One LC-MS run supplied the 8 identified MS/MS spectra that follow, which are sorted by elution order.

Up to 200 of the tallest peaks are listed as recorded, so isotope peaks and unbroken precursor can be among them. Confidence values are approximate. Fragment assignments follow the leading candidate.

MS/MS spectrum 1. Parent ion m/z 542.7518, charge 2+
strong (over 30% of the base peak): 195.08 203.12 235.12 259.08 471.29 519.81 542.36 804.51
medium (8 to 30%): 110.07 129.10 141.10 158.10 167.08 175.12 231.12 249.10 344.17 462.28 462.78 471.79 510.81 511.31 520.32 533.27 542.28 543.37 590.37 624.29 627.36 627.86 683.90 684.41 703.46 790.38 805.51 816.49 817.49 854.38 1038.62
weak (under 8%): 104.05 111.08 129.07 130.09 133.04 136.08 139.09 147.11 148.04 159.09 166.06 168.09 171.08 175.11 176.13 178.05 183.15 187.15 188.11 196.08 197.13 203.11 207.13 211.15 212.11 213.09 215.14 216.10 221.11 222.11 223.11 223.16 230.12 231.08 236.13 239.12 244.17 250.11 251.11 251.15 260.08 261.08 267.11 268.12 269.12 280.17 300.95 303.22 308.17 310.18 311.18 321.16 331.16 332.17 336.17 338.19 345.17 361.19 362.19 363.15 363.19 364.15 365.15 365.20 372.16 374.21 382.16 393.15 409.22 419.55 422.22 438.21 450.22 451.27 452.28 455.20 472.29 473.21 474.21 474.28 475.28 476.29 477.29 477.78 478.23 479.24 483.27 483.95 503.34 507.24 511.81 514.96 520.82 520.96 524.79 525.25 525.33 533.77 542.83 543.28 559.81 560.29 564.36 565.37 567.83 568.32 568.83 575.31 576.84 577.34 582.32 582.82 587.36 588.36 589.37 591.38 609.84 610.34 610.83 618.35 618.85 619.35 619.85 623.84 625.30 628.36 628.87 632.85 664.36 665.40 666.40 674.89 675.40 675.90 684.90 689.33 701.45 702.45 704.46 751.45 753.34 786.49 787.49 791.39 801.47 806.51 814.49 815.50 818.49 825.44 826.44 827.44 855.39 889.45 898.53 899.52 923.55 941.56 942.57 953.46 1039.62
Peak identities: 147.11: y1 +K, 438.21: y4 +GM[+15.9949]S, 624.29: y5 +W, 753.34: y6 +E, 854.38: y7 +T, 953.46: y8 +V, 231.12: b2 +MV, 332.17: b3 +T, 129.10: y1-H2O, 130.09: y1-NH3, 374.21: y4-CH4SO, 560.29: y5-CH4SO, 790.38: y7-CH4SO, 889.45: y8-CH4SO, 203.12: a2, 104.05: Imm-M, 159.09: Imm-W, 791.39: y7-CH4SO iso1, 855.39: y7 iso1
Suggested sequence: MVTEWGM[+15.9949]SK
How sure: probable
Modifications: oxidation on M7
Formula: C46H73N11O15S2
Error: +14.9 ppm
Backbone bonds with an ion: 6 of 8

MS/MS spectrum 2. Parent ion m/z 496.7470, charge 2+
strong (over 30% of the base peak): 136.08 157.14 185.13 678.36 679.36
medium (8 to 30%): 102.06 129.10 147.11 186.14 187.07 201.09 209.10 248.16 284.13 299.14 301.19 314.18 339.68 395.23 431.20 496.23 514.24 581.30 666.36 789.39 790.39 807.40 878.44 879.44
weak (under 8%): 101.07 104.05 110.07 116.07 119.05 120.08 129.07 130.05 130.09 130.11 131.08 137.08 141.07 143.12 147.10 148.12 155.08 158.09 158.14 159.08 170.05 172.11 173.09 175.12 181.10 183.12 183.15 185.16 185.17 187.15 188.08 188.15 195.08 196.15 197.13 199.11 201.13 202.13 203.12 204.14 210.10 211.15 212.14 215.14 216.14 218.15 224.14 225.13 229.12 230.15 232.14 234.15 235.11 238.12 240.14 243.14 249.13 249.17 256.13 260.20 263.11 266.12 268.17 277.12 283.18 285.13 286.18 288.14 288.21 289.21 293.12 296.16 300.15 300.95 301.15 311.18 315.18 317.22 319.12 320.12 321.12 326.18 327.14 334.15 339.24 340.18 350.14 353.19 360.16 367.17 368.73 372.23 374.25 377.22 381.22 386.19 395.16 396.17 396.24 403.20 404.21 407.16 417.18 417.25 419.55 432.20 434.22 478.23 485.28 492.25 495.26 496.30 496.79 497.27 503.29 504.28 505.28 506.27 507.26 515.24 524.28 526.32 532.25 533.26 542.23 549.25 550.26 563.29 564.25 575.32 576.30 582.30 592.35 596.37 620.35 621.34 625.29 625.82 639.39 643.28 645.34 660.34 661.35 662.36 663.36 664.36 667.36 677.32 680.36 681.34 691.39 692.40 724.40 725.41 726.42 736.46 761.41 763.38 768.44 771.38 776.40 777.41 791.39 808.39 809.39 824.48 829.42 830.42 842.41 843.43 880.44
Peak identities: 147.11: y1 +K, 260.20: y2 +I, 317.22: y3 +G, 374.25: y4 +G, 503.29: y5 +E, 666.36: y6 +Y, 829.42: y7 +Y, 327.14: b2 +YY, 129.10: y1-H2O, 130.09: y1-NH3, 485.28: y5-H2O, 299.14: a2, 102.06: Imm-E, 136.08: Imm-Y, 130.11: y1-H2O iso1, 137.08: Imm-Y iso1, 148.12: y1 iso1, 300.15: a2 iso1, 667.36: y6 iso1, 830.42: y7 iso1
Suggested sequence: YYYEGGIK
How sure: probable
Modifications: none
Formula: C48H65N9O14
Error: +14.4 ppm
Backbone bonds with an ion: 7 of 7

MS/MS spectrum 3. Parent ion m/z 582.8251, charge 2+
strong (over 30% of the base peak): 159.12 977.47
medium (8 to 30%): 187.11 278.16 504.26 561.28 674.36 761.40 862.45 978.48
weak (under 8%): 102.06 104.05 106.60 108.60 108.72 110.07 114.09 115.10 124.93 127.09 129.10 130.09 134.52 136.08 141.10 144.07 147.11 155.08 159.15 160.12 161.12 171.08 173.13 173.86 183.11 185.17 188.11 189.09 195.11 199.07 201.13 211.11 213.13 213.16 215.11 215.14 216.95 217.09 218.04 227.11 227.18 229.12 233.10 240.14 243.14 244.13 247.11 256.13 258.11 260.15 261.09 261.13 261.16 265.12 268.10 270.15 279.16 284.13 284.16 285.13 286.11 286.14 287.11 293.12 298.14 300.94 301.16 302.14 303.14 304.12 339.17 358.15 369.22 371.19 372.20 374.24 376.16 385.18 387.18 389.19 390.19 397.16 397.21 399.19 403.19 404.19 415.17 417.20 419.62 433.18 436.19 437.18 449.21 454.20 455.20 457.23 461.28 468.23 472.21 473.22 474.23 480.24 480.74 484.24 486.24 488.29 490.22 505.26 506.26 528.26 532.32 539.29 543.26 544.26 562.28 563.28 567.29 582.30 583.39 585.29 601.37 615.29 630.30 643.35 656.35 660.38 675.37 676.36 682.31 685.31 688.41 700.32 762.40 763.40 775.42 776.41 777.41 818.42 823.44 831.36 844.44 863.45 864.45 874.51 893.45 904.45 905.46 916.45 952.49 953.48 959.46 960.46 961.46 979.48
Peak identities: 147.11: y1 +K, 261.16: y3 +GG, 374.24: y4 +L, 461.28: y5 +S, 532.32: y6 +A, 660.38: y7 +Q, 823.44: y8 +Y, 952.49: y9 +E, 213.16: b2 +VI, 130.09: y1-NH3, 187.11: y2-NH3, 643.35: y7-NH3, 468.23: y9-NH3(2+), 185.17: a2, 136.08: Imm-Y, 188.11: y2-NH3 iso1
Suggested sequence: VIEYQASLGGK
How sure: probable
Modifications: none
Formula: C52H85N13O17
Error: +14.6 ppm
Backbone bonds with an ion: 8 of 10

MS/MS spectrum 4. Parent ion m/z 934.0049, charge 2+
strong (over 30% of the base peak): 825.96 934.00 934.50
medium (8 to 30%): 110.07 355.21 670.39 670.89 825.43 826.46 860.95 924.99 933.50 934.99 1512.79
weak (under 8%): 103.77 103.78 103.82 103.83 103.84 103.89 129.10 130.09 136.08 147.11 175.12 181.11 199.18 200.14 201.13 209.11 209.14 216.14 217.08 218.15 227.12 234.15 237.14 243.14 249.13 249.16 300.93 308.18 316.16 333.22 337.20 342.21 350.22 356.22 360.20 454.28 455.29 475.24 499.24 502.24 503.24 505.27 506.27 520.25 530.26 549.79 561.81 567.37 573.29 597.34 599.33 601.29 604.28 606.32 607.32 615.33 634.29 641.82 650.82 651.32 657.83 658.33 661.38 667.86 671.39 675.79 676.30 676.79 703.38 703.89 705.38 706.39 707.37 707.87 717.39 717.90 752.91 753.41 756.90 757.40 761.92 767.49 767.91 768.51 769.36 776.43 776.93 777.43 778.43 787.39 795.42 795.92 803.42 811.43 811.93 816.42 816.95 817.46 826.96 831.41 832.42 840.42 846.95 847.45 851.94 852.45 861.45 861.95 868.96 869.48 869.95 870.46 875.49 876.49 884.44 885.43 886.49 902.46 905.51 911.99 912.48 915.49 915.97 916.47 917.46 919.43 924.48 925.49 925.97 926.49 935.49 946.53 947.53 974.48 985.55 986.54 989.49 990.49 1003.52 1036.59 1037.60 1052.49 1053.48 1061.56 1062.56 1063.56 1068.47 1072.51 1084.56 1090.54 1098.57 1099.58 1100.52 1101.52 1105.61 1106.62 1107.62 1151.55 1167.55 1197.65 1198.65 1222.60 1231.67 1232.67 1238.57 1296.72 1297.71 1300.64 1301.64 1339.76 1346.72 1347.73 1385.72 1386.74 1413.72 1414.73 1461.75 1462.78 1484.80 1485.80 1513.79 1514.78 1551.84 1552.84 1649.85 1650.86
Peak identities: 147.11: y1 +K, 218.15: y2 +A, 355.21: y3 +H, 454.28: y4 +V, 567.37: y5 +I, 767.49: y7 +TV, 1036.59: y10 +PGD, 1339.76: y12 +FR, 670.39: y12(2+), 1551.84: y14 +PD, 776.43: y14(2+), 825.96: y15(2+) +V, 217.08: b2 +TD, 316.16: b3 +V, 831.41: b7, 1100.52: b10 +PGD, 601.29: b11(2+) +T, 1300.64: b12 +V, 650.82: b12(2+), 1413.72: b13 +I, 707.37: b13(2+), 1512.79: b14 +V, 756.90: b14(2+), 1649.85: b15 +H, 825.43: b15(2+), 860.95: b16(2+) +A, 129.10: y1-H2O, 130.09: y1-NH3, 200.14: y2-H2O, 201.13: y2-NH3, 337.20: y3-H2O, 661.38: y12-H2O(2+), 767.91: y14-NH3(2+), 816.95: y15-H2O(2+), 641.82: b12-H2O(2+), 816.42: b15-H2O(2+), 851.94: b16-H2O(2+), 1072.51: a10, 1385.72: a13, 1484.80: a14, 934.00: parent(2+), 181.11: HA-CO internal, 209.11: HA internal, 209.14: VH-CO internal, 237.14: VH internal, 308.18: VHA internal, 350.22: IVH internal, 110.07: Imm-H, 356.22: y3 iso1, 455.29: y4 iso1, 651.32: b12(2+) iso1, 670.89: y12(2+) iso1, 671.39: y12(2+) iso2, 707.87: b13(2+) iso1, 757.40: b14(2+) iso1, 776.93: y14(2+) iso1, 777.43: y14(2+) iso2, 817.46: y15-H2O(2+) iso1, 826.46: y15(2+) iso1, 826.96: y15(2+) iso2, 852.45: b16-H2O(2+) iso1, 861.45: b16(2+) iso1, 861.95: b16(2+) iso2, 934.50: parent(2+) iso1, 1037.60: y10 iso1, 1101.52: b10 iso1, 1301.64: b12 iso1, 1414.73: b13 iso1, 1485.80: a14 iso1, 1513.79: b14 iso1, 1552.84: y14 iso1, 1650.86: b15 iso1
Suggested sequence: TDVPDFRPGDTVIVHAK
How sure: secure
Modifications: none
Formula: C83H131N23O26
Error: +17.0 ppm
Backbone bonds with an ion: 11 of 16
Probably mixed in: EFKDNGIDAVAVTGDVSK, charge 2, m/z 932.98; its peaks: 234.15: y2, 333.22: y3, 505.27: y5, 520.25: b4, 606.32: y6, 634.29: b5, 705.38: y7, 946.53: y10, 1061.56: y11, 1231.67: y13

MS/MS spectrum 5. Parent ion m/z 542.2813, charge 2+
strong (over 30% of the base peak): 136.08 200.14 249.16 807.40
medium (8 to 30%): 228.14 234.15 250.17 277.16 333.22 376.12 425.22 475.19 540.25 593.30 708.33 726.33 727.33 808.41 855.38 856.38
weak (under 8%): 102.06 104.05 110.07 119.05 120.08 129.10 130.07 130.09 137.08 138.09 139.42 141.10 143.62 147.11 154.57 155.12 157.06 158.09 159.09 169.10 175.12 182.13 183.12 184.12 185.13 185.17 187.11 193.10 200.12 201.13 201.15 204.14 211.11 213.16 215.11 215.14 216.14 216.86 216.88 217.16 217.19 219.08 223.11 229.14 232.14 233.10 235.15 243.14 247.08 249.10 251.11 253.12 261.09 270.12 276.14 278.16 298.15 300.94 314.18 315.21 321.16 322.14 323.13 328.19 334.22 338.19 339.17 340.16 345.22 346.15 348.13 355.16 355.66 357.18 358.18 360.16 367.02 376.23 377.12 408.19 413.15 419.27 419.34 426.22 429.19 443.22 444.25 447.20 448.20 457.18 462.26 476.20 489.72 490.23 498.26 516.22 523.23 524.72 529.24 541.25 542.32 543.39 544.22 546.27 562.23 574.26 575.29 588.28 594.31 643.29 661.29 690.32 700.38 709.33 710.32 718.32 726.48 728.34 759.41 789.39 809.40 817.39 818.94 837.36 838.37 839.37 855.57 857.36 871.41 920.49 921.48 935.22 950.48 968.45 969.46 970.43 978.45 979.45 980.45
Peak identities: 147.11: y1 +K, 234.15: y2 +S, 333.22: y3 +V, 462.26: y4 +E, 593.30: y5 +M, 708.33: y6 +D, 807.40: y7 +V, 920.49: y8 +I, 277.16: b2 +YI, 376.23: b3 +V, 129.10: y1-H2O, 130.09: y1-NH3, 216.14: y2-H2O, 315.21: y3-H2O, 444.25: y4-H2O, 690.32: y6-H2O, 789.39: y7-H2O, 249.16: a2, 169.10: VS-H2O internal, 185.17: IV-CO internal, 187.11: VS internal, 213.16: IV internal, 215.11: VD internal, 219.08: DM-CO internal, 233.10: ME-CO internal, 247.08: DM internal, 261.09: ME internal, 328.19: IVD internal, 346.15: VDM internal, 360.16: MEV internal, 376.12: DME internal, 447.20: MEVS internal, 475.19: VDME internal, 102.06: Imm-E, 104.05: Imm-M, 136.08: Imm-Y, 137.08: Imm-Y iso1, 235.15: y2 iso1, 250.17: a2 iso1, 278.16: b2 iso1, 334.22: y3 iso1, 377.12: DME internal iso1, 476.20: VDME internal iso1, 594.31: y5 iso1, 808.41: y7 iso1, 809.40: y7 iso2
Suggested sequence: YIVDMEVSK
How sure: secure
Modifications: none
Formula: C48H78N10O16S
Error: +15.0 ppm
Backbone bonds with an ion: 8 of 8

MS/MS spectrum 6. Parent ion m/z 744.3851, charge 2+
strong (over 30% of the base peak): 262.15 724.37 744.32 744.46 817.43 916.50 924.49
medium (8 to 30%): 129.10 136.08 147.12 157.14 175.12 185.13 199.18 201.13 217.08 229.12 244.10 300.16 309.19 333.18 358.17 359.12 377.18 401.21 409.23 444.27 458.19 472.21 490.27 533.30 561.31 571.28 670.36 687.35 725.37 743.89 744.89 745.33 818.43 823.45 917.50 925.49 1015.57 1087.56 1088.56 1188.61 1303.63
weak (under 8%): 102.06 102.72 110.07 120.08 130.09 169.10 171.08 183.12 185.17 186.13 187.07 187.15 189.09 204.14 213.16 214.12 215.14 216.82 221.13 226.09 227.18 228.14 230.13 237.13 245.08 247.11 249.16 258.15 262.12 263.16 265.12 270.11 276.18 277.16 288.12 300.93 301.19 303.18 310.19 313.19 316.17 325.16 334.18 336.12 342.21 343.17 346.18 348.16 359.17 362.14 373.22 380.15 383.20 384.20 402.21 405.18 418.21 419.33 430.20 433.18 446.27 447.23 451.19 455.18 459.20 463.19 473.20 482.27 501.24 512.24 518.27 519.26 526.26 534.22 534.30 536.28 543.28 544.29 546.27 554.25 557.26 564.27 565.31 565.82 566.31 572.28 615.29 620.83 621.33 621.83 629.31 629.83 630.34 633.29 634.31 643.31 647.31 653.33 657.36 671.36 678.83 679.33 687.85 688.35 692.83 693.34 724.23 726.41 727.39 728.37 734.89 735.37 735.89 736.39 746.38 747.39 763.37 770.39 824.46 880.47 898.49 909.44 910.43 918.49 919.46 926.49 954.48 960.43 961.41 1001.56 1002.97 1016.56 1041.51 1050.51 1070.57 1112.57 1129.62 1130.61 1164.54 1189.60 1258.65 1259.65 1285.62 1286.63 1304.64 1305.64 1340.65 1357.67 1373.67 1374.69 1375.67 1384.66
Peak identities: 175.12: y1 +R, 262.15: y2 +S, 377.18: y3 +D, 490.27: y4 +I, 561.31: y5 +A, 724.37: y6 +Y, 823.45: y7 +V, 924.49: y8 +T, 1087.56: y9 +Y, 1188.61: y10 +T, 1303.63: y11 +D, 185.13: b2 +LA, 300.16: b3 +D, 401.21: b4 +T, 564.27: b5 +Y, 359.17: y3-H2O, 1285.62: y11-H2O, 643.31: y11-H2O(2+), 678.83: y12-H2O(2+), 383.20: b4-H2O, 546.27: b5-H2O, 647.31: b6-H2O, 746.38: b7-H2O, 909.44: b8-H2O, 157.14: a2, 373.22: a4, 536.28: a5, 735.37: parent-H2O(2+), 183.12: TV-H2O internal, 187.07: AD internal, 189.09: DT-CO internal, 201.13: TV internal, 217.08: DT internal, 237.13: TY-CO internal, 247.11: TY-H2O internal, 265.12: TY internal, 270.11: ADT-H2O internal, 288.12: ADT internal, 334.18: VYA internal, 362.14: DTY-H2O internal, 380.15: DTY internal, 451.19: ADTY internal, 136.08: Imm-Y, 263.16: y2 iso1, 384.20: b4-H2O iso1, 402.21: b4 iso1, 679.33: y12-H2O(2+) iso1, 725.37: y6 iso1, 747.39: b7-H2O iso1, 925.49: y8 iso1, 926.49: y8 iso2, 1088.56: y9 iso1, 1286.63: y11-H2O iso1, 1304.64: y11 iso1, 1305.64: y11 iso2
Suggested sequence: LADTYTVYAIDSR
How sure: secure
Modifications: none
Formula: C66H102N16O23
Error: +17.0 ppm
Backbone bonds with an ion: 11 of 12
Probably mixed in: IDENVVFHSLGEK, charge 2, m/z 743.89; its peaks: 147.12: y1, 229.12: b2, 333.18: y3, 358.17: b3, 446.27: y4, 472.21: b4, 533.30: y5, 571.28: b5, 670.36: y6, 817.43: y7, 916.50: y8, 954.48: b8, 1015.57: y9, 1041.51: b9, 1129.62: y10

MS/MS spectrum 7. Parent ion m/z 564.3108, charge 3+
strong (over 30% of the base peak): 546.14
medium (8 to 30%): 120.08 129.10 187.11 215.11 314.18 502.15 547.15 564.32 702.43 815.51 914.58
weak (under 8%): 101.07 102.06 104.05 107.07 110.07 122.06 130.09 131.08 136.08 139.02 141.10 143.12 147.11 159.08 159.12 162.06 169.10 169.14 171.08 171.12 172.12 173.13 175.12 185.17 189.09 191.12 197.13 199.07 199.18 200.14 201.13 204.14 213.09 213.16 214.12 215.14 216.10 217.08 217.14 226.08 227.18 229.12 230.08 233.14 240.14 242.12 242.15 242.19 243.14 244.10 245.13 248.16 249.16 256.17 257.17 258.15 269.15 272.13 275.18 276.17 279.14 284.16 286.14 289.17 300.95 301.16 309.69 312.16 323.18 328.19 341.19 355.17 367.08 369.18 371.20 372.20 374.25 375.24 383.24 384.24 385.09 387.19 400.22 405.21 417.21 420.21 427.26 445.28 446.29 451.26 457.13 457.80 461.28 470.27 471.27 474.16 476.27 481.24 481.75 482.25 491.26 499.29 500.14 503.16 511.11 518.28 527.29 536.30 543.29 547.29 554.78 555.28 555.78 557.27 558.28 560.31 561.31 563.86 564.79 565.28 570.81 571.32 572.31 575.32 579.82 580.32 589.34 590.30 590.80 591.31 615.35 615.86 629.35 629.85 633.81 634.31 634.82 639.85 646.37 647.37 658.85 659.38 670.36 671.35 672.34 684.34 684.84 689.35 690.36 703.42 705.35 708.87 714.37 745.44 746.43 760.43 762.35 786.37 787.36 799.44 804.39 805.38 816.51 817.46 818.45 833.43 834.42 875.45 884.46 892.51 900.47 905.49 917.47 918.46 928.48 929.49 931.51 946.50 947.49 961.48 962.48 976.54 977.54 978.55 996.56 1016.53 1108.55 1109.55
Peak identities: 147.11: y1 +K, 275.18: y2 +Q, 445.28: y4 +GI, 560.31: y5 +D, 659.38: y6 +V, 760.43: y7 +T, 817.46: y8 +G, 946.50: y9 +E, 658.85: y13(2+), 276.17: b2 +FK, 375.24: b3 +V, 547.29: b5 +GD, 646.37: b6 +V, 745.44: b7 +V, 931.51: b9 +EG, 129.10: y1-H2O, 130.09: y1-NH3, 257.17: y2-H2O, 258.15: y2-NH3, 543.29: y5-NH3, 799.44: y8-H2O, 400.22: y8-H2O(2+), 928.48: y9-H2O, 101.07: Imm-Q, 102.06: Imm-E, 120.08: Imm-F, 446.29: y4 iso1, 561.31: y5 iso1, 647.37: b6 iso1, 929.49: y9-H2O iso1, 947.49: y9 iso1
Suggested sequence: FKVGDVVEGTVDGIQK
How sure: probable
Modifications: none
Formula: C75H123N19O25
Error: +9.9 ppm
Backbone bonds with an ion: 12 of 15
Probably mixed in: DVVLLQSGIGK, charge 2, m/z 564.84; its peaks: 204.14: y2, 215.11: b2, 314.18: b3, 374.25: y4, 427.26: b4, 461.28: y5, 589.34: y6, 702.43: y7, 815.51: y8, 914.58: y9

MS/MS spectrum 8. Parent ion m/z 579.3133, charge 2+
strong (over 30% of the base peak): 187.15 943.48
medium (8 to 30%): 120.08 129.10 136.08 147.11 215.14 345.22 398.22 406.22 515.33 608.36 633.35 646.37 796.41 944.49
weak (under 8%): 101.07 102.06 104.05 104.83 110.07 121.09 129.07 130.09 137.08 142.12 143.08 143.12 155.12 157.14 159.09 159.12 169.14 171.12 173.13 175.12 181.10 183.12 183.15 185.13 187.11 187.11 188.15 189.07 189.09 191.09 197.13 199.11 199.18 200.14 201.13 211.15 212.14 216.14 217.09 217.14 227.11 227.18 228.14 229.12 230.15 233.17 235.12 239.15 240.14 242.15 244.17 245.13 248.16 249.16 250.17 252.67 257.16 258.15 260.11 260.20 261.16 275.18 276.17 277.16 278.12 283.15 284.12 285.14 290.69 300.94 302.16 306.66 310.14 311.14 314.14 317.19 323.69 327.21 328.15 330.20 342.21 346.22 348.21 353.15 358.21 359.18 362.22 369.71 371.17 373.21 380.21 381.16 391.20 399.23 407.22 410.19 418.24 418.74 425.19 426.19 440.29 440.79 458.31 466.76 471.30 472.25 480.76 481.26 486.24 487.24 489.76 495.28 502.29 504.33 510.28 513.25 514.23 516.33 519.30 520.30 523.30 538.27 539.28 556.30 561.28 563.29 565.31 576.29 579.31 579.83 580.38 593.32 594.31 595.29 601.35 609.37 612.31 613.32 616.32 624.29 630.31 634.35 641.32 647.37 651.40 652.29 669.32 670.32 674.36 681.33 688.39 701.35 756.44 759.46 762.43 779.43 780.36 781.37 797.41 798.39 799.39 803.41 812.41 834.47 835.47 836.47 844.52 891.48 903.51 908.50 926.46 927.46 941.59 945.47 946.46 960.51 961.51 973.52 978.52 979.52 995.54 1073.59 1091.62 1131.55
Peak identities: 147.11: y1 +K, 275.18: y2 +Q, 406.22: y3 +M, 519.30: y4 +L, 633.35: y5 +N, 796.41: y6 +Y, 943.48: y7 +F, 215.14: b2 +TI, 362.22: b3 +F, 129.10: y1-H2O, 130.09: y1-NH3, 257.16: y2-H2O, 258.15: y2-NH3, 616.32: y5-NH3, 926.46: y7-NH3, 197.13: b2-H2O, 187.15: a2, 579.31: parent(2+), 200.14: NL-CO internal, 217.14: LM-CO internal, 228.14: NL internal, 245.13: LM internal, 260.11: MQ internal, 278.12: YN internal, 283.15: FY-CO internal, 311.14: FY internal, 359.18: NLM internal, 391.20: YNL internal, 425.19: FYN internal, 487.24: NLMQ internal, 538.27: IFYN internal, 101.07: Imm-Q, 104.05: Imm-M, 120.08: Imm-F, 136.08: Imm-Y, 121.09: Imm-F iso1, 137.08: Imm-Y iso1, 188.15: a2 iso1, 407.22: y3 iso1, 520.30: y4 iso1, 539.28: IFYN internal iso1, 634.35: y5 iso1, 927.46: y7-NH3 iso1, 944.49: y7 iso1
Suggested sequence: TIFYNLMQK
How sure: secure
Modifications: none
Formula: C54H84N12O14S
Error: +14.7 ppm
Backbone bonds with an ion: 7 of 8
Probably mixed in: IFHPIPEGSIMGIPTK, charge 3, m/z 579.66; its peaks: 248.16: y2, 261.16: b2, 345.22: y3, 398.22: b3, 458.31: y4, 495.28: b4, 515.33: y5, 608.36: b5, 646.37: y6, 759.46: y7, 834.47: b7, 891.48: b8, 903.51: y9, 978.52: b9

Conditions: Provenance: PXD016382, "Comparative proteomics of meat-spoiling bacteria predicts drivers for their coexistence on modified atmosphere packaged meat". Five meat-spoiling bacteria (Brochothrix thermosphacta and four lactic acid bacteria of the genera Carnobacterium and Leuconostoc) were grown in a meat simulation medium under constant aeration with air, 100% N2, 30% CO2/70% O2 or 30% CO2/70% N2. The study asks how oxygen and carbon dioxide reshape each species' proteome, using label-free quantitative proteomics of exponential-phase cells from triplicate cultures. Recorded for this sample: material: bacterial cells; medium: meat simulation medium; time: exponential growth phase. Proteins were cut into peptides with trypsin. The spectra come from Q Exactive HF-X, and fragmentation was by HCD.